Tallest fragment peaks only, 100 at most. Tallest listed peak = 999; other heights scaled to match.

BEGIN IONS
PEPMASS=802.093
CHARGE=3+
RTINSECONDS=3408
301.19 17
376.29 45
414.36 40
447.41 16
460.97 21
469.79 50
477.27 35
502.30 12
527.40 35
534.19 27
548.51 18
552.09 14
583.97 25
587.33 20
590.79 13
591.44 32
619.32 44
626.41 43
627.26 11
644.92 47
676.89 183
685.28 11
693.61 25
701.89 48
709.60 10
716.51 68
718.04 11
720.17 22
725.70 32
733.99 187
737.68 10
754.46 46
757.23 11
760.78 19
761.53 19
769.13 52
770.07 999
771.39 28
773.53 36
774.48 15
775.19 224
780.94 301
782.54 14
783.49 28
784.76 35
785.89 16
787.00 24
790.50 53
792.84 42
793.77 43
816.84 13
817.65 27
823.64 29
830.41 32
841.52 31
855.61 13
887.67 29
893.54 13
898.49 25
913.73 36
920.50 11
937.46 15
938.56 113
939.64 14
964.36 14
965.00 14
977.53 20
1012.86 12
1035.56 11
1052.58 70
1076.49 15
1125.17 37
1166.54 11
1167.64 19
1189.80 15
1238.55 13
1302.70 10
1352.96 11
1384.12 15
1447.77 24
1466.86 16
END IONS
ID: [+229.1629]-K[+229.1629]LC[+45.9877]AM[+15.9949]VADNPSYNTK[+229.1629]
Assignment confidence: confident
Mods: a TMT 6/10/11-plex tag on the N-terminus, a TMT 6/10/11-plex tag on K1, methylthio (MMTS) blocking on C3, oxidation on M5 and a TMT 6/10/11-plex tag on K15
Molecular formula: C95[13C]12H177N22[15N]3O30S3
Calculated monoisotopic mass: 2403.2569 Da
Explained intensity: 24%
Protein match: DNA ligase 3 (LIG3, P49916)
Taxon: Homo sapiens
Annotated peaks:
733.99  b9++ or y11-H2O++
676.89  b8++
938.56  y6
1052.58  y7
469.79  y6++
754.46  y4
376.29  y1
619.32  b7++
773.53  b10-H2O++
477.27  y2
591.44  y3
841.52  y5
898.49  b12-H2O++
583.97  b6++
939.64  y6 isotope

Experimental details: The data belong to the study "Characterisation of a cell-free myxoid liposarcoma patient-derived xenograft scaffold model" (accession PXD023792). Sampled organism(s): Homo sapiens. The study builds a cell-free 3D model of myxoid liposarcoma by decellularising patient-derived xenograft tumours grown in nude mice. Mass spectrometry characterised the protein composition of the scaffolds (four replicates), which were then repopulated with sarcoma cells with or without FUS::DDIT3 expression and studied by RNA sequencing. Sample conditions: material: decellularised tumour scaffold; clinical group: myxoid liposarcoma. Digestion was done with trypsin. Precursors were fragmented using CID; instrument: Orbitrap Fusion. Fragment tolerance: 0.5 m/z.